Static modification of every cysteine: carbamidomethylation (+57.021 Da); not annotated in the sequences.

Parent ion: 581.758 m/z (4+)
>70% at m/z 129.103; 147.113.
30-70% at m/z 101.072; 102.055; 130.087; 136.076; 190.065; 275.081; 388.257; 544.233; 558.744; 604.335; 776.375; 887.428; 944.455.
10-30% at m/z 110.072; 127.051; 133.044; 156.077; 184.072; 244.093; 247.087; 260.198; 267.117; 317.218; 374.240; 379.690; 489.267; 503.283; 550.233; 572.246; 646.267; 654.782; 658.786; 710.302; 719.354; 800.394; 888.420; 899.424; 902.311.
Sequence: none found
Neutral mass: 2323.003 Da

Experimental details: The sample comes from Homo sapiens. Experimental condition: material: recombinant tau 0N4R protein; genotype: wild type tau; treatment: PKA then GSK-3beta phosphorylation. Enzymatic digestion was performed using trypsin. These spectra were measured on Q Exactive.